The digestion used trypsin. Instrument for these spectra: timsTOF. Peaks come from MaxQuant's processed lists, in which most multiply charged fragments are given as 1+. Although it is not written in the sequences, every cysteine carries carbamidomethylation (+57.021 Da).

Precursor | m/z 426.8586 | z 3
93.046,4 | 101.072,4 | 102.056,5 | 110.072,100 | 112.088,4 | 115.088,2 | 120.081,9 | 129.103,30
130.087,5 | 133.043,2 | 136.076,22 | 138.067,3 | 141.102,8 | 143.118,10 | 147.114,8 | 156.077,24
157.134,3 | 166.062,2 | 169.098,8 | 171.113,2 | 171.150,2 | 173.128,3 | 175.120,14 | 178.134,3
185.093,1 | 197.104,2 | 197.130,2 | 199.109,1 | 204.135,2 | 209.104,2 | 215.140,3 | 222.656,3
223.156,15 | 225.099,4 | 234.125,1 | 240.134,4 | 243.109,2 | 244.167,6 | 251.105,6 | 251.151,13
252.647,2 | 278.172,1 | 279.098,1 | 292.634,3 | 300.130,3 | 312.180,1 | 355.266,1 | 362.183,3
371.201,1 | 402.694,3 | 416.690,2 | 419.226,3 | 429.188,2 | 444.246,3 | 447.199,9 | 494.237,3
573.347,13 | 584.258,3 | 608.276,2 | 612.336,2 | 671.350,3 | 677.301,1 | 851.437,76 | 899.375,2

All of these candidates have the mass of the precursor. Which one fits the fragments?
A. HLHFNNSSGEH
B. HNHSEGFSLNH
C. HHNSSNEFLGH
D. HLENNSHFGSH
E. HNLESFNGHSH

HLENNSHFGSH, choice D.

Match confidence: confident
Assignments: imm E 102.056, imm H 110.072, imm F 120.081, y1-H2O 138.067, y1 156.077, a2 223.156, y2-H2O 225.099, y2 243.109, b2 251.151, y5^2 292.634, y3 300.130, b3-H2O 362.183, b7^2 416.690, y4-H2O 429.188, y4 447.199, b4 494.237, y5 584.258, b5 608.276, b6-H2O 677.301, y8 899.375